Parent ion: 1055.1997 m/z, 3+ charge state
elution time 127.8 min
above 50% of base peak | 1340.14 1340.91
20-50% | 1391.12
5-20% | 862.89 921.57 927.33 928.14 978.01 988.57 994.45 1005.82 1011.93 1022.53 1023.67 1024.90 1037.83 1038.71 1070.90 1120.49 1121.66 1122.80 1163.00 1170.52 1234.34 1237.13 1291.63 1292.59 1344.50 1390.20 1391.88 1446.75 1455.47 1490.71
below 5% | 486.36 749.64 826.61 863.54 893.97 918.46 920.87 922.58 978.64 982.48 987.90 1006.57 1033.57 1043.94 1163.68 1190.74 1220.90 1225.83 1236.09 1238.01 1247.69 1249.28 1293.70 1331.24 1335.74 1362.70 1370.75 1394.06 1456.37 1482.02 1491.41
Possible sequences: {"LAAETPDQVVWTEPYKDVVTGDMIVTASK": 0.99}
PTMs: none | Formula: C141H223N33O47S | Monoisotopic mass: 3162.5795 Da | Mass error: -0.7 ppm | Bonds covered: 12 of 28 | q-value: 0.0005 | Residues the ladder does not order: L1-A2, A3-E4, P6-Q8, W11-E13, P14-K16, G21-D22, M23-K29
Fragment matches: y24++ = 1340.14 | y25++ = 1390.20 | y9 = 921.57 | y27++ = 1490.71 | y20++ = 1120.49 | y10 = 1022.53 | y16++ = 862.89 | y17++ or y25+++ = 927.33 | y10 isotope = 1023.67 | y19++ = 1070.90 | y9 isotope = 922.58 | b8 = 826.61 | b5 = 486.36 | y7 = 749.64 | y12 = 1220.90 | y13 = 1335.74

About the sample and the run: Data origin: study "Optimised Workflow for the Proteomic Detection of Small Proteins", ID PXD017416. The sample was sourced from Bacillus subtilis subsp. subtilis str. 168. Recorded for this sample: strain: 168 trp+; material: cells; extract: trypsin digest; method: LTQ Orbitrap Elite, CID. Protein cleavage by trypsin. Fragmentation was done with CID. Fragments were measured at unit resolution, so match them within 0.5 m/z.